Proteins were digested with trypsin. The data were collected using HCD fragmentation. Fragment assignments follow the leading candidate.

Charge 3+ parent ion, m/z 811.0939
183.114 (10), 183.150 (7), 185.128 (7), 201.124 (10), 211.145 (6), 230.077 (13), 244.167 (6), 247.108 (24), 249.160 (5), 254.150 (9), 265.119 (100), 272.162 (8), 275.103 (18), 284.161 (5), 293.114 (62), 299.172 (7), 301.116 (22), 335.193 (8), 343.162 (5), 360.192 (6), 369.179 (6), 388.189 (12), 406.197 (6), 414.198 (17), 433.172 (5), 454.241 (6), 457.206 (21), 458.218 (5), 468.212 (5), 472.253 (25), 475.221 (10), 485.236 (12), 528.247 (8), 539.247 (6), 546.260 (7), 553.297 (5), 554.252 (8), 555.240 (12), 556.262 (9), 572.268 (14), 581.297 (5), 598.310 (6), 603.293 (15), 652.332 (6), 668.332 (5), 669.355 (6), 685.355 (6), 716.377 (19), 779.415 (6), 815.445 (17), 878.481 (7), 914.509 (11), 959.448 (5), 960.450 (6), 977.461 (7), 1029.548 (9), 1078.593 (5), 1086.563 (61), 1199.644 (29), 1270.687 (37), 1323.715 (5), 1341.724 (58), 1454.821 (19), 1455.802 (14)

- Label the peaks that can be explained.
  335.193 (y3 +TSK), 472.253 (y4 +H), 603.293 (y5 +M), 716.377 (y6 +L), 815.445 (y7 +V), 914.509 (y8 +V), 1029.548 (y9 +D), 1086.563 (y10 +G), 1199.644 (y11 +L), 1270.687 (y12 +A), 1341.724 (y13 +A), 293.114 (b2 +EY), 406.197 (b3 +I), 977.461 (b9), 454.241 (y4-H2O), 1323.715 (y13-H2O), 275.103 (b2-H2O), 388.189 (b3-H2O), 475.221 (b4-H2O), 546.260 (b5-H2O), 959.448 (b9-H2O), 265.119 (a2), 183.114 (internal IS-H2O), 185.128 (internal AI), 201.124 (internal IS), 230.077 (internal DN), 254.150 (internal ISA-H2O), 272.162 (internal ISA), 299.172 (internal NAI), 301.116 (internal DNA), 343.162 (internal IDN), 414.198 (internal AIDN), 960.450 (b9-H2O isotope)

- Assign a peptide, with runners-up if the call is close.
  EYISAIDNAIAALGDVVLMHTSK (99%)

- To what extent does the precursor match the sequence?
  m/z calculated: 811.0894. Resulting error: +5.5 ppm.